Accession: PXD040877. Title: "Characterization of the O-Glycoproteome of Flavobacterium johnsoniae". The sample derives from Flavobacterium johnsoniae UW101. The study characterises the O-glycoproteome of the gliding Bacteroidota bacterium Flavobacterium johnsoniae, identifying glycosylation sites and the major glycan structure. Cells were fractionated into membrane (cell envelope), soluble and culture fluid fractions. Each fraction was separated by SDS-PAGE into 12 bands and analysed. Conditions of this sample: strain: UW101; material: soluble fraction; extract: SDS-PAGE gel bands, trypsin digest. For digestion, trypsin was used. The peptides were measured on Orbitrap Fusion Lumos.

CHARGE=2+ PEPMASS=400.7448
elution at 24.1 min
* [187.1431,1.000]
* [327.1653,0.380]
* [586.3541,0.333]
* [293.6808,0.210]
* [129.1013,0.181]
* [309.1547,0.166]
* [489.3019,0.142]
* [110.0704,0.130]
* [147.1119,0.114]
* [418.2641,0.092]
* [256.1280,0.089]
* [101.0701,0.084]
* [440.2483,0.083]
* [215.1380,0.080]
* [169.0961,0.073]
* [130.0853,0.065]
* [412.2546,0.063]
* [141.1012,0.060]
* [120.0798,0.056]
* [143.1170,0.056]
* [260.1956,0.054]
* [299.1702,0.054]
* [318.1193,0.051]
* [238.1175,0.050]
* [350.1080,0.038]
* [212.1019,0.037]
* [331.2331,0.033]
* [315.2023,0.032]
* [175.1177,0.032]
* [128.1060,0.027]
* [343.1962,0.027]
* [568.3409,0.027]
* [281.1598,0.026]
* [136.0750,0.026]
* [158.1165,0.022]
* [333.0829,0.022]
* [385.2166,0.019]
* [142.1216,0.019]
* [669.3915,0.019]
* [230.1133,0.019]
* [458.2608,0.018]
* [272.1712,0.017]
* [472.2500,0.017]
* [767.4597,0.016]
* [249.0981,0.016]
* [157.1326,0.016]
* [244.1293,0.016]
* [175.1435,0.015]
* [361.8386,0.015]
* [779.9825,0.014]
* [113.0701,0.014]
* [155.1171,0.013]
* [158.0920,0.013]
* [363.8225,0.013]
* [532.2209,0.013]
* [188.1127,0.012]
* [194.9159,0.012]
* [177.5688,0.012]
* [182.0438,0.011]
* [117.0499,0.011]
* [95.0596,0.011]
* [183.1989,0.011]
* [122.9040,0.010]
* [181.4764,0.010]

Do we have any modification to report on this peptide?
No, there is none to report.

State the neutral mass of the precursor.
799.475 Da; that is (m/z − 1.00728) times 2.

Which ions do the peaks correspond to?
y1 +K 147.1119
y2 +I 260.1956
y3 +A 331.2331
y4 +S 418.2641
y5 +A 489.3019
y6 +P 586.3541
y6^2 293.6808
b2 +TL 215.1380
y1-18 129.1013
y1-17 130.0853
y6-18 568.3409
a2 187.1431
int PA-28 141.1012
int PA 169.0961
int ASA-18 212.1019
int ASA 230.1133
int PAS-18 238.1175
int PAS 256.1280
int PASA 327.1653
int ASAI 343.1962
int PASAI 440.2483

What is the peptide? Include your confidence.
TLPASAIK
Estimated probability: 0.99